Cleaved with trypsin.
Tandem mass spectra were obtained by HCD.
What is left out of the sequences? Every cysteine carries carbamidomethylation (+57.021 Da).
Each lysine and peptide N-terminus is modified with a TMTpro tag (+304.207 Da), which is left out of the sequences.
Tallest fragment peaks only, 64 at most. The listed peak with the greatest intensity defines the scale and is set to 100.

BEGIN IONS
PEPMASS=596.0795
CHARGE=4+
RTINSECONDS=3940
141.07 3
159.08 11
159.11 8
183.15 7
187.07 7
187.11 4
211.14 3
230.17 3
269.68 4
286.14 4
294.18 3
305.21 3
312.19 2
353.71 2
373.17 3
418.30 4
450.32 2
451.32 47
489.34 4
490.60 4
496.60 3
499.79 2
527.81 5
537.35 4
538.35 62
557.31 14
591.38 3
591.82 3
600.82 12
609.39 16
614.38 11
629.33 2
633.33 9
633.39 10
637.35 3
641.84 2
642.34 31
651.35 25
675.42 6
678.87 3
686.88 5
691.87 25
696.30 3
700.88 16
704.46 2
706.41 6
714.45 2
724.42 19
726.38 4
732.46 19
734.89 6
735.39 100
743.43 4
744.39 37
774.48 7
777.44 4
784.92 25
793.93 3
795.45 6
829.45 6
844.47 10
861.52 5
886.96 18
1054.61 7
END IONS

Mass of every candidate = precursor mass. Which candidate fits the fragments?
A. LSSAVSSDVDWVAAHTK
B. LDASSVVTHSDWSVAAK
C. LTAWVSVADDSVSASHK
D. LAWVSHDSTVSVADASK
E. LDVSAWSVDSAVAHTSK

Option D, LAWVSHDSTVSVADASK. b and y ion matches: 2 for A, 3 for B, 3 for C, 20 for D and 4 for E.

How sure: 99%
Fragment assignments: {"b11-H2O^2": 735.39, "y2": 538.35, "y1": 451.32, "b11^2": 744.39, "b9-H2O^2": 642.34, "b10-H2O^2": 691.87, "b12-H2O^2": 784.92, "b9^2": 651.35, "y4": 724.42, "b14^2": 886.96, "y3": 609.39, "b10^2": 700.88, "b7^2": 557.31, "b8^2": 600.82, "AS internal": 159.08, "VS-CO internal": 159.11, "AD internal": 187.07, "b4": 774.48, "y5": 795.45, "b13^2": 829.45, "b3": 675.42, "y4-H2O": 706.41, "b5": 861.52, "VS internal": 187.11, "y2^2": 269.68, "VAD internal": 286.14, "b2": 489.34, "y5-H2O": 777.44, "b1": 418.30, "b12^2": 793.93, "y3-H2O": 591.38, "cleaved tag": 305.21, "SVAD internal": 373.17, "AS-H2O internal": 141.07, "b6^2": 499.79, "y4-H2O^2": 353.71}